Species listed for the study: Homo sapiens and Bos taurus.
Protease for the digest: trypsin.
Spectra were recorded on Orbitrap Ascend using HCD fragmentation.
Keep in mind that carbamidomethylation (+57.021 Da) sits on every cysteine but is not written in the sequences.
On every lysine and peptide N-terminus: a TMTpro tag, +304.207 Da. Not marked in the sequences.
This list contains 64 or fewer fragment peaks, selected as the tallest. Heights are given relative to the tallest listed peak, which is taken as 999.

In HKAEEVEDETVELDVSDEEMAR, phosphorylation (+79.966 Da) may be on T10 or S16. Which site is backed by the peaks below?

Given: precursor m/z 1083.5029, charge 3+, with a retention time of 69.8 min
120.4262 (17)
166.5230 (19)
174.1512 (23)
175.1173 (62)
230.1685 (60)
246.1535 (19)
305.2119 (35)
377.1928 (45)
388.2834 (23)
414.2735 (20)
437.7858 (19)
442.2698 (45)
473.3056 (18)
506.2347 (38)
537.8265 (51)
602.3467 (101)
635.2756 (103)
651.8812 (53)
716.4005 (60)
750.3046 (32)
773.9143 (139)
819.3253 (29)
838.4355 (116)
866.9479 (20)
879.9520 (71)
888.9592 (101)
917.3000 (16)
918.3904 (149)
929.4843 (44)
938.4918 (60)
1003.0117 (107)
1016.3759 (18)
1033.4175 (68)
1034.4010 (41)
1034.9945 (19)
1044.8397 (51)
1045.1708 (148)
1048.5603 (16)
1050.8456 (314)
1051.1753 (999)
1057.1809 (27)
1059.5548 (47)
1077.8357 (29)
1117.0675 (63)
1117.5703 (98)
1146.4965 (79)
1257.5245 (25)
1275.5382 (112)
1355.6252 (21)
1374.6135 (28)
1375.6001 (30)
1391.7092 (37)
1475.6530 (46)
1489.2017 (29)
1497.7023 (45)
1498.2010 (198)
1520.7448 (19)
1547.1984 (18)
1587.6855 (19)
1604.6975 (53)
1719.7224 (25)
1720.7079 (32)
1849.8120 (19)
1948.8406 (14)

What is seen for b10^2 at 888.9592, b12^2 at 1003.0117 and b14^2 at 1117.0675 fits S16 and does not fit T10. The modified site is S16, giving HKAEEVEDETVELDVS(+79.97)DEEMAR.

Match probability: 99%
Identified fragments: 175.1173 -> y1, 246.1535 -> y2, 305.2119 -> cleaved tag, 377.1928 -> y3, 414.2735 -> a1, 437.7858 -> b2^2, 442.2698 -> b1, 473.3056 -> b3^2, 506.2347 -> y4, 537.8265 -> b4^2, 602.3467 -> b5^2, 635.2756 -> y5, 651.8812 -> b6^2, 716.4005 -> b7^2, 750.3046 -> y6, 773.9143 -> b8^2, 819.3253 -> y7-H3PO4, 838.4355 -> b9^2, 879.9520 -> b10-H2O^2, 888.9592 -> b10^2, 917.3000 -> y7, 918.3904 -> y8-H3PO4, 929.4843 -> b11-H2O^2, 938.4918 -> b11^2, 1003.0117 -> b12^2, 1033.4175 -> y9-H3PO4, 1050.8456 -> prec-H3PO4^3, 1051.1753 -> prec-H3PO4^3+i, 1059.5548 -> b13^2, 1117.0675 -> b14^2, 1117.5703 -> b14^2+i, 1146.4965 -> y10-H3PO4, 1275.5382 -> y11-H3PO4, 1374.6135 -> y12-H3PO4, 1475.6530 -> y13-H3PO4, 1604.6975 -> y14-H3PO4, 1719.7224 -> y15-H3PO4